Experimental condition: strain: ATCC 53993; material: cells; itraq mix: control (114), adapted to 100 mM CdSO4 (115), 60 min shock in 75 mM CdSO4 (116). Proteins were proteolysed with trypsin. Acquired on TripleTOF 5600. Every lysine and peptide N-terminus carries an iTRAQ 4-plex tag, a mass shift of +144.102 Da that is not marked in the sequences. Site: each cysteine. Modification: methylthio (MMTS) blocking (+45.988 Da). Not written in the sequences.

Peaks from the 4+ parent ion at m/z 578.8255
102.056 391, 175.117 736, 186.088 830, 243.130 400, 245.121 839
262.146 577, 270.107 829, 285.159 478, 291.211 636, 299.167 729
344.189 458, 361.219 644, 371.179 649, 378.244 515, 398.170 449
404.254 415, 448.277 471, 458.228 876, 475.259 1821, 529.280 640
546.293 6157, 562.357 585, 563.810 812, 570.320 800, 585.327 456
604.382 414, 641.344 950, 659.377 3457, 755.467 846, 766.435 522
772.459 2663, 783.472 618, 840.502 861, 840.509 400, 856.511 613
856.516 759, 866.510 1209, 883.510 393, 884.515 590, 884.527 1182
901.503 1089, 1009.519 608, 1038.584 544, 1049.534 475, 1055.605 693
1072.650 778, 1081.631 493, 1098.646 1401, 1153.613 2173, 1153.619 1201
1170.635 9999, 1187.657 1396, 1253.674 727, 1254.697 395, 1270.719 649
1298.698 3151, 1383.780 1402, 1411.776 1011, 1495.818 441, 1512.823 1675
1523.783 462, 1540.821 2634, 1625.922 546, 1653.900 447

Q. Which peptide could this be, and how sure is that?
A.
  FRRPVTPGDQLELIANVSR (very strong)

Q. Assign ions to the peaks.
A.
* 175.117 = y1+
* 243.130 = internal LE
* 245.121 = y2-NH3+
* 262.146 = y2+
* 270.107 = internal PGD
* 299.167 = internal IAN
* 344.189 = y3-NH3+
* 361.219 = y3+
* 448.277 = b2+
* 458.228 = y4-NH3+
* 475.259 = y4+
* 546.293 = y5+
* 604.382 = b3+
* 641.344 = b10-NH3++
* 659.377 = y6+
* 772.459 = y7+
* 783.472 = b5-NH3+
* 884.527 = b6-NH3+
* 901.503 = y8+
* 1038.584 = b8-NH3+
* 1055.605 = b8+
* 1153.619 = b9-NH3+
* 1170.635 = b9+
* 1298.698 = b10+
* 1383.780 = a11+
* 1411.776 = b11+
* 1512.823 = a12+
* 1523.783 = b12-NH3+
* 1540.821 = b12+
* 1653.900 = b13+

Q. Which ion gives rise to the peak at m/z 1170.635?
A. The m/z 1170.635 peak is b9+, meaning the first 9 residues (FRRPVTPGD), charge 1+.

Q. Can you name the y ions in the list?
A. y1, y2, y3, y4, y5, y6, y7 and y8.

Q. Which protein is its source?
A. 3-hydroxyacyl-[acyl-carrier-protein] dehydratase FabZ (fabZ, A0A2W1KIX4), residues 97 to 115.